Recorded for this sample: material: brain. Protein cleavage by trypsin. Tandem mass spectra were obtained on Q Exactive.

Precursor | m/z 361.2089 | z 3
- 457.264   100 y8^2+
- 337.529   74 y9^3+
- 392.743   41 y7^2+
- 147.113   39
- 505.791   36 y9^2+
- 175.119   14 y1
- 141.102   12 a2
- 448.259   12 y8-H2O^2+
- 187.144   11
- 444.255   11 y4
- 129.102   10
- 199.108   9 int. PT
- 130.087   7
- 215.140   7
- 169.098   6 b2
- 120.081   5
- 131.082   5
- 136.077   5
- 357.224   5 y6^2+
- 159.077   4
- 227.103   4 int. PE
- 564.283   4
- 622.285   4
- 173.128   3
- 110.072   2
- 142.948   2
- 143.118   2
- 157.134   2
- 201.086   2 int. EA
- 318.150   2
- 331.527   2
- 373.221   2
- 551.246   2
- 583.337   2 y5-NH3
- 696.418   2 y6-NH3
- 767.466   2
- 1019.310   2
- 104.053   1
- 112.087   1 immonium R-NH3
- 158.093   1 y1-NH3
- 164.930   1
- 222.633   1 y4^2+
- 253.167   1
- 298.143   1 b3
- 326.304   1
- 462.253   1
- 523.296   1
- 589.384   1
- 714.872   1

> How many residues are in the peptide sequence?
The peptide is 10 residues long.

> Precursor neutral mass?
1080.605 Da, which is the difference m/z − 1.00728 multiplied by 3.

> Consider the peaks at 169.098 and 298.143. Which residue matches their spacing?
The gap is 129.045, which matches glutamate (E), residue mass 129.043.

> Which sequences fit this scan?
APEALRPTAR
ID confidence: almost certain, 99%